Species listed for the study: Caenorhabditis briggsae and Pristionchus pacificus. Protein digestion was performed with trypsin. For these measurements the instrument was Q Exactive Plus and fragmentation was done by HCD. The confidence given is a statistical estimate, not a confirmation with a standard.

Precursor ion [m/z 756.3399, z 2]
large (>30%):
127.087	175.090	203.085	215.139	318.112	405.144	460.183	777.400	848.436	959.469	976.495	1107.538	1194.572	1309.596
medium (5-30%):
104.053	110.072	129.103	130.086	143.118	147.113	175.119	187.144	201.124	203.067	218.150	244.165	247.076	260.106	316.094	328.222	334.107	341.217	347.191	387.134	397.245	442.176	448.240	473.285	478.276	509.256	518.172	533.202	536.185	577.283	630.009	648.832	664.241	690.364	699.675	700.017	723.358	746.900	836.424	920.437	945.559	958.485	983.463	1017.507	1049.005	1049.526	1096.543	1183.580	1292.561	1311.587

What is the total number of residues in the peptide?
14 amino acid residues.

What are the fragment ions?
104.05: immonium M | 129.10: y1-H2O | 130.09: y1-NH3 | 147.11: y1 | 175.09: a2 | 201.12: y2-NH3 | 203.07: int(DS) | 203.09: b2 | 218.15: y2 | 247.08: int(MD) | 260.11: int(MQ) | 316.09: int(MDS-H2O) | 318.11: b3 | 334.11: int(MDS) | 347.19: y3 | 387.13: b4-H2O | 405.14: b4 | 448.24: y4 | 518.17: b5-H2O | 536.19: b5 | 577.28: y5 | 664.24: b6 | 690.36: y6 | 777.40: y7 | 848.44: y8 | 958.49: y9-H2O | 959.47: y9-NH3 | 976.50: y9 | 1107.54: y10 | 1194.57: y11 | 1292.56: y12-NH3 | 1309.60: y12

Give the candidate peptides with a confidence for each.
AMDSMQASLETEAK
How sure: near certain

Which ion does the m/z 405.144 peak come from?
m/z 405.144 is labelled b4, which refers to the first 4 residues (AMDS), charge 1+.

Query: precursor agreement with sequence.
m/z (calc) = 756.3394; error = +0.6 ppm.

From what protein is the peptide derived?
Unc-54 (WBGene00117763, A0A2A6B7G8, Pristionchus pacificus), residues 1612 to 1625.

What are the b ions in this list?
b2, b3, b4, b5 and b6.